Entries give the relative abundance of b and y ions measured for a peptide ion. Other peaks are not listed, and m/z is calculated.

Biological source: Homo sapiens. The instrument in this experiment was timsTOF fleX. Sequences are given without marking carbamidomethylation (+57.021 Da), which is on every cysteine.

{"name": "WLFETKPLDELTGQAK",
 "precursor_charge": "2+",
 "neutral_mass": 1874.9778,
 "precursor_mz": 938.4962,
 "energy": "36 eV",
 "peaks": {"300.171": [999, "b2+"], "805.424": [366, "b6+"], "861.431": [208, "y8+"], "1071.568": [653, "y10+"], "1130.588": [465, "b9+"]}}

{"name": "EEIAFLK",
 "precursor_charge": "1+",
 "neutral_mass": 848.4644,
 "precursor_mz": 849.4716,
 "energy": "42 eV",
 "peaks": {"259.092": [816, "b2+"], "372.177": [999, "b3+"], "407.265": [508, "y3+"], "443.214": [225, "b4+"], "478.302": [533, "y4+"], "590.282": [633, "b5+"], "591.386": [558, "y5+"], "703.366": [441, "b6+"], "720.429": [558, "y6+"]}}

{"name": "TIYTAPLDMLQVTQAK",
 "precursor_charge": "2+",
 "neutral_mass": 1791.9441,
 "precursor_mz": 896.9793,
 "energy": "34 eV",
 "peaks": {"215.139": [701, "b2+"], "346.208": [557, "y3+"], "378.202": [970, "b3+"], "447.256": [711, "y4+"], "479.250": [903, "b4+"], "546.325": [403, "y5+"], "550.287": [999, "b5+"], "647.340": [211, "b6+"], "674.383": [577, "y6+"], "787.467": [605, "y7+"], "875.451": [624, "b8+"], "918.508": [615, "y8+"], "1006.491": [259, "b9+"], "1033.535": [269, "y9+"], "1146.619": [269, "y10+"], "1243.672": [711, "y11+"], "1314.709": [86, "y12+"], "1346.702": [624, "b12+"], "1415.756": [202, "y13+"]}}

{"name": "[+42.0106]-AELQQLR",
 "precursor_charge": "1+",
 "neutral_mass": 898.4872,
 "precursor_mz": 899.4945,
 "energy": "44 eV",
 "peaks": {"356.182": [518, "b3+"], "416.262": [781, "y3+"], "484.240": [654, "b4+"], "612.299": [999, "b5+"], "657.404": [572, "y5+"]}}

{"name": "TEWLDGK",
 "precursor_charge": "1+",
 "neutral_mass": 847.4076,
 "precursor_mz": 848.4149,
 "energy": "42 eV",
 "peaks": {"204.134": [272, "y2+"], "231.098": [181, "b2+"], "319.161": [360, "y3+"], "417.177": [497, "b3+"], "432.245": [609, "y4+"], "530.261": [277, "b4+"], "618.325": [999, "y5+"], "645.288": [675, "b5+"], "702.309": [412, "b6+"], "747.367": [417, "y6+"]}}

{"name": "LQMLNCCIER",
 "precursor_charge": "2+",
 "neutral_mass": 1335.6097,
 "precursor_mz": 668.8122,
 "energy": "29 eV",
 "peaks": {"242.150": [491, "b2+"], "304.162": [324, "y2+"], "373.190": [556, "b3+"], "417.246": [356, "y3+"], "486.274": [108, "b4+"], "577.276": [373, "y4+"], "600.317": [362, "b5+"], "737.307": [567, "y5+"], "851.350": [999, "y6+"], "920.379": [346, "b7+"], "964.434": [513, "y7+"], "1095.474": [702, "y8+"]}}

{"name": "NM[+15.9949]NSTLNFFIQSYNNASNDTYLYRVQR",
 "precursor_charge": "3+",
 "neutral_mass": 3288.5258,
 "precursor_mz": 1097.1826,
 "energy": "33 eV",
 "peaks": {"1098.605": [984, "y8+"], "1103.038": [633, "y18++"], "1176.572": [999, "y19++"]}}

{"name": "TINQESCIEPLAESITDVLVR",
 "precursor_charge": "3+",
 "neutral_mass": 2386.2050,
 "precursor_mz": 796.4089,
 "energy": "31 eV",
 "peaks": {"329.182": [368, "b3+"], "387.271": [526, "y3+"], "551.809": [747, "y10++"], "586.283": [305, "b5+"], "601.367": [557, "y5+"], "656.877": [526, "y12++"], "673.315": [683, "b6+"], "702.414": [999, "y6+"], "815.499": [883, "y7+"], "833.346": [610, "b7+"], "902.531": [494, "y8+"], "946.430": [547, "b8+"], "1030.022": [894, "y18++"], "1031.573": [631, "y9+"], "1075.472": [631, "b9+"], "1102.610": [610, "y10+"], "1312.747": [315, "y12+"]}}

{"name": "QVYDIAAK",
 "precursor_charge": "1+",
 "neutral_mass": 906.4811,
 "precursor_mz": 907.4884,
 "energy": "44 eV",
 "peaks": {"506.225": [425, "b4+"], "517.298": [376, "y5+"], "619.309": [999, "b5+"], "680.361": [435, "y6+"], "690.346": [475, "b6+"], "761.383": [396, "b7+"]}}